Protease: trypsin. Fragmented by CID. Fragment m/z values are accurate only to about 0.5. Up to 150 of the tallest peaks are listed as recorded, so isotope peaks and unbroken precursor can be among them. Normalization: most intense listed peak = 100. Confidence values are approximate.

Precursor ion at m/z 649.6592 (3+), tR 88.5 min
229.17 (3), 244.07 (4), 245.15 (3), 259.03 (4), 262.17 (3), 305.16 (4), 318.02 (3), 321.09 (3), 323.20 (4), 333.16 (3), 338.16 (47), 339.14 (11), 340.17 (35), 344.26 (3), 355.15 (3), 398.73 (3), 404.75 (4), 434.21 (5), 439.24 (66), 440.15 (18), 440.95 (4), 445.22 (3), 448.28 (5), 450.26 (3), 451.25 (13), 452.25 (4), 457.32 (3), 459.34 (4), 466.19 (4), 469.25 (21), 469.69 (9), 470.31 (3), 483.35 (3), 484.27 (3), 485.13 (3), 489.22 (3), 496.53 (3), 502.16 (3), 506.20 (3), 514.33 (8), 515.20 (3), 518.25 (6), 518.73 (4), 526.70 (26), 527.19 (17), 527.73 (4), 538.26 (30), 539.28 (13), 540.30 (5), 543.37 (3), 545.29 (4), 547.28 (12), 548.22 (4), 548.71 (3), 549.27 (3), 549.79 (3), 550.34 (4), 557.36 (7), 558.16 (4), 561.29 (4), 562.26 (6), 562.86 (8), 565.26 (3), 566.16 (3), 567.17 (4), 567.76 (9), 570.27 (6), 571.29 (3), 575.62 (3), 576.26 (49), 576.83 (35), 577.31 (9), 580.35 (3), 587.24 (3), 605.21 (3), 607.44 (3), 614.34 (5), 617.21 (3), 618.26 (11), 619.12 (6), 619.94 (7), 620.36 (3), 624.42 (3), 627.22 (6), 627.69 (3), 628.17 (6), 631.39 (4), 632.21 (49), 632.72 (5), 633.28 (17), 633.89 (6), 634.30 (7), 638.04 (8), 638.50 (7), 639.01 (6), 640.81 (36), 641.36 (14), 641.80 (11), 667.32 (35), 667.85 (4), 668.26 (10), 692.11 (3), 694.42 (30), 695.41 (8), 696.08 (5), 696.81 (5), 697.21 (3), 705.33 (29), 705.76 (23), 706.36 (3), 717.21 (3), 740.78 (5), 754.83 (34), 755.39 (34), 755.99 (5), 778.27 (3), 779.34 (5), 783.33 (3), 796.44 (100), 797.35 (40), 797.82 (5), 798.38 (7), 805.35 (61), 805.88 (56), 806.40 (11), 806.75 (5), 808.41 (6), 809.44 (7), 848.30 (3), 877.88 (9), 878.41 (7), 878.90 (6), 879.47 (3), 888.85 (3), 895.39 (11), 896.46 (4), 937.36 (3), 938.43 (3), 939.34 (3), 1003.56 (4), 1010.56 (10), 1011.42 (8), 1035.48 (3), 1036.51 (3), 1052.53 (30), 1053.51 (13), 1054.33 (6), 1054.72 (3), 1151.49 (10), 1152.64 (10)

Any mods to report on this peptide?
Yes; a TMTpro tag on the N-terminus.

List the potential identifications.
[+304.2071]-ELFNEDVEEVTYR (firm, 99%)

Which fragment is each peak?
796.44,y6
439.24,y3
805.35,b11²⁺
576.26,b7²⁺
338.16,y2
797.35,y6 iso1
640.81,b8²⁺
667.32,y5
754.83,b10²⁺
538.26,y4
694.42,b3
1052.53,b6
705.33,b9²⁺
526.70,b6²⁺
469.25,b5²⁺
440.15,y3 iso1
1053.51,b6 iso1
539.28,y4 iso1
547.28,b2
895.39,y7
618.26,y10-H2O²⁺
1010.56,y8
1151.49,b7
695.41,b3 iso1
808.41,b4
434.21,b1
896.46,y7 iso1
548.22,b2 iso1